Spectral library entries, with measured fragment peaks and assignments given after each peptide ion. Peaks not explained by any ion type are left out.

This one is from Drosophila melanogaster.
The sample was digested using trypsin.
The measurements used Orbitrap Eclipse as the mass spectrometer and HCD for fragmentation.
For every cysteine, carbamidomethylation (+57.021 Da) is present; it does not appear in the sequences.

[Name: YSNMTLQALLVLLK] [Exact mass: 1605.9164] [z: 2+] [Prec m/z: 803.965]
MZ & Relative intensity & annotation \\
136.075 & 83 & imm Y \\
147.113 & 23 & y1 \\
202.082 & 9 & SN internal \\
218.096 & 11 & NM-CO internal \\
223.107 & 17 & a2 \\
246.090 & 18 & NM internal \\
251.102 & 22 & b2 \\
260.197 & 23 & y2 \\
347.134 & 15 & b3-H2O \\
365.145 & 52 & b3 \\
373.281 & 42 & y3 \\
426.272 & 12 & LQAL internal \\
439.327 & 14 & LLVL internal \\
472.349 & 33 & y4 \\
585.430 & 15 & y5 \\
698.516 & 38 & y6 \\
769.552 & 53 & y7 \\
880.584 & 22 & y8-NH3 \\
897.612 & 65 & y8 \\
1010.696 & 70 & y9 \\
1111.742 & 100 & y10 \\
1242.776 & 28 & y11 \\
1356.821 & 12 & y12 \\
Estimated confidence: secure, 99%

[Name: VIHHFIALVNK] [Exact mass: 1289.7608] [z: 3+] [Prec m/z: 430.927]
MZ & Relative intensity & annotation \\
120.081 & 95 & imm F \\
129.102 & 87 & y1-H2O \\
130.086 & 32 & y1-NH3 \\
147.113 & 37 & y1 \\
185.165 & 86 & a2 \\
213.160 & 14 & b2 \\
244.129 & 30 & y2-NH3 \\
261.156 & 100 & y2 \\
350.218 & 36 & b3 \\
360.224 & 55 & y3 \\
388.209 & 16 & IHH internal \\
422.194 & 17 & HHF internal \\
459.283 & 32 & a4 \\
469.256 & 16 & HFIA internal \\
471.281 & 19 & y8++ \\
473.308 & 23 & y4 \\
487.277 & 45 & b4 \\
535.278 & 17 & IHHF internal \\
539.812 & 20 & y9++ \\
544.346 & 52 & y5 \\
606.354 & 15 & a5 \\
634.346 & 43 & b5 \\
657.428 & 21 & y6 \\
804.496 & 27 & y7 \\
818.466 & 27 & b7 \\
941.557 & 19 & y8 \\
Estimated confidence: secure, 99%

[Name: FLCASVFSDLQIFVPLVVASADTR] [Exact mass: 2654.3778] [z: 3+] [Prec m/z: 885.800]
MZ & Relative intensity & annotation \\
175.119 & 3 & y1 \\
183.149 & 8 & PL-CO internal \\
211.144 & 13 & PL internal \\
233.164 & 8 & a2 \\
242.150 & 5 & LQ internal \\
261.159 & 5 & b2 \\
276.167 & 26 & y2 \\
310.212 & 10 & VPL internal \\
350.134 & 5 & FSD internal \\
409.280 & 7 & VPLV internal \\
421.190 & 4 & b3 \\
462.230 & 3 & y4 \\
492.230 & 3 & b4 \\
514.791 & 3 & y10++ \\
549.262 & 5 & y5 \\
579.258 & 4 & b5 \\
620.298 & 15 & y6 \\
660.318 & 9 & b6-H2O \\
678.325 & 5 & b6 \\
719.367 & 16 & y7 \\
818.436 & 15 & y8 \\
825.396 & 4 & b7 \\
931.517 & 6 & y9 \\
1009.442 & 3 & b9-H2O \\
1027.452 & 13 & b9 \\
1028.571 & 100 & y10 \\
1127.641 & 12 & y11 \\
1140.534 & 4 & b10 \\
1268.597 & 11 & b11 \\
1274.705 & 17 & y12 \\
1381.685 & 6 & b12 \\
1387.797 & 3 & y13 \\
Estimated confidence: secure, 99%

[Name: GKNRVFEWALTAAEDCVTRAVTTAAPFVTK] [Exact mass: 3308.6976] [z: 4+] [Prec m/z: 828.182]
MZ & Relative intensity & annotation \\
159.091 & 45 & imm W \\
173.092 & 10 & TA internal \\
173.128 & 16 & VT-CO internal \\
183.112 & 15 & VT-H2O internal \\
201.123 & 16 & VT internal \\
215.139 & 10 & LT internal \\
245.128 & 14 & PF internal \\
248.160 & 22 & y2 \\
258.124 & 11 & WA internal \\
272.175 & 11 & a3 \\
316.167 & 10 & APF internal \\
344.196 & 13 & PFV internal \\
347.227 & 10 & y3 \\
373.172 & 9 & TAAE internal \\
445.244 & 10 & PFVT internal \\
509.268 & 14 & b8++ \\
544.785 & 73 & b9++ \\
591.349 & 51 & y5 \\
601.327 & 41 & b10++ \\
651.850 & 13 & b11++ \\
662.387 & 20 & y6 \\
687.369 & 17 & b12++ \\
702.402 & 13 & b6 \\
811.438 & 24 & y15++ \\
831.443 & 21 & b7 \\
834.471 & 13 & y8 \\
868.950 & 33 & y16++ \\
933.473 & 38 & y17++ \\
935.517 & 27 & y9 \\
968.991 & 72 & y18++ \\
1004.508 & 69 & y19++ \\
1017.525 & 18 & b8 \\
1055.033 & 100 & y20++ \\
1060.566 & 11 & a9 \\
1088.562 & 46 & b9 \\
1111.573 & 33 & y21++ \\
1201.645 & 17 & b10 \\
Estimated confidence: secure, 99%

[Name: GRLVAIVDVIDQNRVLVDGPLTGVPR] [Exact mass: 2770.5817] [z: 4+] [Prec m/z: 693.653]
MZ & Relative intensity & annotation \\
175.119 & 11 & y1 \\
187.108 & 11 & VD-CO internal \\
215.103 & 11 & VD internal \\
255.145 & 13 & y2-NH3 \\
272.172 & 16 & y2 \\
370.227 & 14 & y7++ \\
412.753 & 10 & b8++ \\
428.262 & 65 & y4 \\
462.287 & 8 & b9++ \\
497.319 & 21 & b5 \\
529.309 & 82 & y5 \\
610.403 & 47 & b6 \\
642.393 & 22 & y6 \\
709.471 & 13 & b7 \\
739.445 & 29 & y7 \\
775.443 & 26 & b14++ \\
796.467 & 53 & y8 \\
810.967 & 21 & y15++ \\
824.497 & 100 & b8 \\
824.978 & 31 & b15++ \\
859.470 & 11 & y16-H2O++ \\
868.476 & 47 & y16++ \\
881.519 & 41 & b16++ \\
911.494 & 38 & y9 \\
916.011 & 7 & y17-H2O++ \\
916.512 & 10 & y17-NH3++ \\
923.566 & 36 & b9 \\
925.016 & 30 & y17++ \\
931.053 & 21 & b17++ \\
974.557 & 8 & y18++ \\
988.566 & 33 & b18++ \\
1010.561 & 12 & y10 \\
1017.077 & 77 & b19++ \\
1032.064 & 18 & y19++ \\
1151.675 & 11 & b11 \\
Estimated confidence: secure, 99%